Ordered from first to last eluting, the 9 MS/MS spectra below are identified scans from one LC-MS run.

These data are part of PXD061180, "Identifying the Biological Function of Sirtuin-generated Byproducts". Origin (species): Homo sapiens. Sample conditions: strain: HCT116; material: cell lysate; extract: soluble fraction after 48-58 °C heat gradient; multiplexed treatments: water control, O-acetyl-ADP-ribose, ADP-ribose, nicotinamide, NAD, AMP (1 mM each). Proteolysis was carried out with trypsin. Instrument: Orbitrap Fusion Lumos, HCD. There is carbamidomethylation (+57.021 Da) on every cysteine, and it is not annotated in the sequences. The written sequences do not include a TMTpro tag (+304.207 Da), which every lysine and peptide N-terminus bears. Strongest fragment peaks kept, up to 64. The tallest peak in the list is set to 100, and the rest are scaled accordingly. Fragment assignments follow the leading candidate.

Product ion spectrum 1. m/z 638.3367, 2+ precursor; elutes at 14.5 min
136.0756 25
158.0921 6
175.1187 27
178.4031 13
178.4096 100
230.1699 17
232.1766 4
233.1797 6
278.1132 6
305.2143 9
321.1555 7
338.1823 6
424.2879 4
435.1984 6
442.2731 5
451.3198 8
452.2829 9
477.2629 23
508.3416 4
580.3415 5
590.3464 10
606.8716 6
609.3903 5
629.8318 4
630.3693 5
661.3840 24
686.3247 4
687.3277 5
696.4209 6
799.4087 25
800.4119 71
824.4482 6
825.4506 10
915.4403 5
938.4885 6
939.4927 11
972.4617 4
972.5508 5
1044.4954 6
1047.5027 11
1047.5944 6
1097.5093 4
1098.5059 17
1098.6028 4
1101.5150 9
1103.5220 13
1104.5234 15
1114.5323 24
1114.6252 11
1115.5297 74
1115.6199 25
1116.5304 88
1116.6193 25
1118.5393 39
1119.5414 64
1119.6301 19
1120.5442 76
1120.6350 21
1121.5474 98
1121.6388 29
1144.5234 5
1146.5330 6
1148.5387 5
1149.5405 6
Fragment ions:
y1: 175.1187
y2: 338.1823
y5: 686.3247
y6: 799.4087
b2: 477.2629
b3: 590.3464
b4: 661.3840
b5: 824.4482
b6: 938.4885
y1-17: 158.0921
y2-17: 321.1555
y3-17: 435.1984
Y immonium: 136.0756
tag ion: 305.2143
Sequence: GDLAYNYR [90%]
Monoisotopic mass: 1274.6580 Da; Bond coverage: 6 of 7

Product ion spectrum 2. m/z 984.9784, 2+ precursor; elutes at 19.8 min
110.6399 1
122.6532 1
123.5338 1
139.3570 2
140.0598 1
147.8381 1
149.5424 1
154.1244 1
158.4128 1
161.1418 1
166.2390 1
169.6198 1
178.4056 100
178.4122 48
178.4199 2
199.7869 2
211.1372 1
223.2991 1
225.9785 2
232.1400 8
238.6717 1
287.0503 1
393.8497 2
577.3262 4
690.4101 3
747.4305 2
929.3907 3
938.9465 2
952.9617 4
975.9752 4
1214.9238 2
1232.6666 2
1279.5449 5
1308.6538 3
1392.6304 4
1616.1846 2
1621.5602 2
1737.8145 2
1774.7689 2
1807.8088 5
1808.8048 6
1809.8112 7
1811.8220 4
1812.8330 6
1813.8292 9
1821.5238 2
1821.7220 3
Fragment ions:
y2: 232.1400
y12: 1279.5449
y13: 1392.6304
b3: 577.3262
b4: 690.4101
b5: 747.4305
b11: 1308.6538
b14: 1737.8145
parent-18^2+: 975.9752
Sequence: GSQIGSCGTGVQWDGR [90%]
Monoisotopic mass: 1967.9444 Da; Bond coverage: 5 of 15

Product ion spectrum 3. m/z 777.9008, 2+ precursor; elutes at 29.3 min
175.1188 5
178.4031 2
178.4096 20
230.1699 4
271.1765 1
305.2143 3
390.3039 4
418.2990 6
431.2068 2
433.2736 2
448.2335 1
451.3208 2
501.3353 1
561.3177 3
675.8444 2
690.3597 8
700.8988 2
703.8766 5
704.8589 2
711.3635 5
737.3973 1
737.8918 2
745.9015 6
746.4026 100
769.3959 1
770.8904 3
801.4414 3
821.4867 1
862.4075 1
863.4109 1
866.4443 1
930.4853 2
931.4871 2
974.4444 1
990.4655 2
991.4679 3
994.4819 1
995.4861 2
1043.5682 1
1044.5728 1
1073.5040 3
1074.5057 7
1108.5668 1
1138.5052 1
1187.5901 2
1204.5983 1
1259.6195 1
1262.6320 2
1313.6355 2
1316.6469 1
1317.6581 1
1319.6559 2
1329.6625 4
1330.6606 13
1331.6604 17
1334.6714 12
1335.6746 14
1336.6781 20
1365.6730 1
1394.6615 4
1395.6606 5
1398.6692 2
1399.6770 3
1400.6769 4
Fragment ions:
y1: 175.1188
y3: 448.2335
y4: 561.3177
y5: 690.3597
y7: 862.4075
y8: 990.4655
b1: 418.2990
b6: 994.4819
y2-17: 271.1765
y3-17: 431.2068
y9-64: 1073.5040
b2-64: 501.3353
b5-64: 801.4414
b6-64: 930.4853
b7-64: 1043.5682
a1: 390.3039
parent-64^2+: 745.9015
tag ion: 305.2143
y7 isotope: 863.4109
b6-64 isotope: 931.4871
b7-64 isotope: 1044.5728
Sequence: LM[Oxidation]QGDEICLR [90%]
Monoisotopic mass: 1553.7866 Da; Bond coverage: 7 of 9

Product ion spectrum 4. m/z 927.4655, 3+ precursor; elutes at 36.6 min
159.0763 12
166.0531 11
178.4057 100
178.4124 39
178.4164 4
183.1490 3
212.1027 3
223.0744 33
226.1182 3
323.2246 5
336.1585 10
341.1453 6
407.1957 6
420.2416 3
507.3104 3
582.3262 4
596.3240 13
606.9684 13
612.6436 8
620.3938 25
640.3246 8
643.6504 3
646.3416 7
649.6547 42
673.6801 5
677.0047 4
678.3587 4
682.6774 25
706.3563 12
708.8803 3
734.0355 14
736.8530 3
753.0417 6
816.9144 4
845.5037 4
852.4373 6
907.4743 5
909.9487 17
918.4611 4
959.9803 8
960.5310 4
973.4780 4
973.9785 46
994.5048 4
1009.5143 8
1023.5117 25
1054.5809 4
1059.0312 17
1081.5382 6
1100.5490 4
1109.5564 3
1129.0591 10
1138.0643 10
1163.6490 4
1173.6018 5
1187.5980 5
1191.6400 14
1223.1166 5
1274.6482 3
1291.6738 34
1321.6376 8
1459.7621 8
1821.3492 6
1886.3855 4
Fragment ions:
y8: 907.4743
y9: 994.5048
y10: 1081.5382
y12: 1291.6738
y12^2+: 646.3416
y14: 1459.7621
b2: 507.3104
b3: 620.3938
b5: 845.5037
b6: 960.5310
b9: 1321.6376
y12-17: 1274.6482
Sequence: TTLPQDCSNPAPLSSPLNGVHDR [90%]
Monoisotopic mass: 2779.3884 Da; Bond coverage: 9 of 22

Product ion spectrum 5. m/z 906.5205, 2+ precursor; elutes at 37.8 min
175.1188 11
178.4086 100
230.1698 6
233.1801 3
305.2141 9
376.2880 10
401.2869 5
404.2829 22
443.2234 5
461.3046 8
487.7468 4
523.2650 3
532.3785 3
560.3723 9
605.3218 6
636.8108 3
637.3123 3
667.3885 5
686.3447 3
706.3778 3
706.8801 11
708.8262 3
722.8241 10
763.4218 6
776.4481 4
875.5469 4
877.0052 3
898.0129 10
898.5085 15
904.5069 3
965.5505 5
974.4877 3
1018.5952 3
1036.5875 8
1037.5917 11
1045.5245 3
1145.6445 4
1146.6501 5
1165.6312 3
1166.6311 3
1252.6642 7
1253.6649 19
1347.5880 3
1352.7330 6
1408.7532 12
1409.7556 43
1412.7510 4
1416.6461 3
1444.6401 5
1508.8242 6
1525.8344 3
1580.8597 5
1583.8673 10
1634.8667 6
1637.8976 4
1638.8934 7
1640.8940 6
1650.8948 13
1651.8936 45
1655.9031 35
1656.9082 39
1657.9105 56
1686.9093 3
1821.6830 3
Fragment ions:
y1: 175.1188
y3: 401.2869
y5: 667.3885
y8: 965.5505
y9: 1036.5875
y10: 1165.6312
y11: 1252.6642
y13: 1408.7532
b1: 404.2829
b2: 461.3046
b3: 560.3723
b5: 776.4481
b7: 904.5069
b9: 1145.6445
b11^2+: 706.3778
a1: 376.2880
a3: 532.3785
parent-17^2+: 898.0129
tag ion: 305.2141
parent-17^2+ isotope: 898.5085
b9 isotope: 1146.6501
y10 isotope: 1166.6311
Sequence: VGVSEAGLQHEILR [99%]
Monoisotopic mass: 1811.0226 Da; Bond coverage: 10 of 13

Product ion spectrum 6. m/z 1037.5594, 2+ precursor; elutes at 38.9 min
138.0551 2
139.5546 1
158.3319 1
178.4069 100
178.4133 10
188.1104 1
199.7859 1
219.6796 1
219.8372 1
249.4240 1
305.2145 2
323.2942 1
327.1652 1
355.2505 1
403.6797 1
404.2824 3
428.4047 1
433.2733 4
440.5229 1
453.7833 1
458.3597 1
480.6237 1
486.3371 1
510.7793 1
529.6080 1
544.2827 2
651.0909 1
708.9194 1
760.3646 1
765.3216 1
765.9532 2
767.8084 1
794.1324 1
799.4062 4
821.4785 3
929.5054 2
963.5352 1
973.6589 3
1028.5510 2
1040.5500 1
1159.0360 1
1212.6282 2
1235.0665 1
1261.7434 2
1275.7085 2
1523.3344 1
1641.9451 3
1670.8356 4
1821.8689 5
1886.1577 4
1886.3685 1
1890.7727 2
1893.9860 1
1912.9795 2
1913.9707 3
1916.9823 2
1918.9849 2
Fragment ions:
y5: 544.2827
y8: 799.4062
y10: 1040.5500
y12: 1212.6282
y16: 1670.8356
b1: 404.2824
b6: 963.5352
b9: 1275.7085
parent-18^2+: 1028.5510
tag ion: 305.2145
Sequence: VSLEETAQLPSAPQGSR [90%]
Monoisotopic mass: 2073.1027 Da; Bond coverage: 6 of 16

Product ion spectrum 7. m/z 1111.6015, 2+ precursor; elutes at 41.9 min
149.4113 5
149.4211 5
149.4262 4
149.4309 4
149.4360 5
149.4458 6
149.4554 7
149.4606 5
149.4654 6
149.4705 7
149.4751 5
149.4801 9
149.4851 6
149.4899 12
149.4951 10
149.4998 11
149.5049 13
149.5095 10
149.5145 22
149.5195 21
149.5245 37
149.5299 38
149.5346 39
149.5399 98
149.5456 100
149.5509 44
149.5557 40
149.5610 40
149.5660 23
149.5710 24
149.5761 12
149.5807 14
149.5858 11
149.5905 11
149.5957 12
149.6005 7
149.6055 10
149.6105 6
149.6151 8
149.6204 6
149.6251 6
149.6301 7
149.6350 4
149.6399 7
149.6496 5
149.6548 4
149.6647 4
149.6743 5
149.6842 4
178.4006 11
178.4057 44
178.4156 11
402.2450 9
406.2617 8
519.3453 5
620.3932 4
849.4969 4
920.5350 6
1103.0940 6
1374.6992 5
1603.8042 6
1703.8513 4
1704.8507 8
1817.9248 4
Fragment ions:
y3: 402.2450
y16: 1703.8513
b1: 406.2617
b2: 519.3453
b3: 620.3932
b6: 849.4969
b7: 920.5350
parent-17^2+: 1103.0940
y16 isotope: 1704.8507
Sequence: TLTGTAALTVQSQEDNLR [90%]
Monoisotopic mass: 2221.1875 Da; Bond coverage: 6 of 17

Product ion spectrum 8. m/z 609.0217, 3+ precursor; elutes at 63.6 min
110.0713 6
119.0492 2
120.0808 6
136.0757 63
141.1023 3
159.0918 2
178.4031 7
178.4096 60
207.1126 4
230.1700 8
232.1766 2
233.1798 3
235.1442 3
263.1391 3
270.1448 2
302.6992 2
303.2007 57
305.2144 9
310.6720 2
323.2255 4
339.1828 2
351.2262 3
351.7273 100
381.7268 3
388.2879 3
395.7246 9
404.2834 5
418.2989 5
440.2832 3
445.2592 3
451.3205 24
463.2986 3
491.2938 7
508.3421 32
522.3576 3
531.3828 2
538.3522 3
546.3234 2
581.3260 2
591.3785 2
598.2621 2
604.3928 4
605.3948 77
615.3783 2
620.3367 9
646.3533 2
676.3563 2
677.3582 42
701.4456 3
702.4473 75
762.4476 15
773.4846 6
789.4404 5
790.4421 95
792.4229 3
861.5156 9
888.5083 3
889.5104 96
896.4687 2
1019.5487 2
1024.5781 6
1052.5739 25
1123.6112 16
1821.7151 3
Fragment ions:
y1: 451.3205
y2: 508.3421
y3: 605.3948
y3^2+: 303.2007
y4: 702.4473
y4^2+: 351.7273
y5: 773.4846
b1: 491.2938
b2: 620.3367
b3: 677.3582
b4: 790.4421
b5: 889.5104
b6: 1052.5739
b7: 1123.6112
a1: 463.2986
a4: 762.4476
a5: 861.5156
a6: 1024.5781
internal VY-28: 235.1442
internal VY: 263.1391
Y immonium: 136.0757
W immonium: 159.0918
tag ion: 305.2144
Sequence: WEGLVYAPPGK [99%]
Monoisotopic mass: 1824.0431 Da; Bond coverage: 10 of 10

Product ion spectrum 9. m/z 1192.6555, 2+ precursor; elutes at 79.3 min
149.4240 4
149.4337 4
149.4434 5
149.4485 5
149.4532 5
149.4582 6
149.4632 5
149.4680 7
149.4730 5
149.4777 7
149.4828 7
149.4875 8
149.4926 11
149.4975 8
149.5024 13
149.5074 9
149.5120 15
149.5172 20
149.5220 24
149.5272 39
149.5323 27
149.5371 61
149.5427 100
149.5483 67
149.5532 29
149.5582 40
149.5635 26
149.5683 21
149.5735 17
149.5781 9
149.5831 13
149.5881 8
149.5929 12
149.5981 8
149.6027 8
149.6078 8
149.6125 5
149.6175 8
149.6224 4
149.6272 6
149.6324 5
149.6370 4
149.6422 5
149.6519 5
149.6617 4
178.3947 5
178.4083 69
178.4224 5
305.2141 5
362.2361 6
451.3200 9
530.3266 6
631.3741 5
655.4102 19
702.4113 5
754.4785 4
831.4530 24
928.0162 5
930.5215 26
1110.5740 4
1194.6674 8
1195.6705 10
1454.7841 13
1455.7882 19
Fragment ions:
y1: 451.3200
y3: 655.4102
y4: 754.4785
y8: 1194.6674
y10: 1454.7841
b1: 362.2361
b3: 530.3266
b4: 631.3741
b5: 702.4113
b6: 831.4530
b7: 930.5215
tag ion: 305.2141
y8 isotope: 1195.6705
y10 isotope: 1455.7882
Sequence: GPATAEVPYPDDLVGFK [90%]
Monoisotopic mass: 2383.2921 Da; Bond coverage: 10 of 16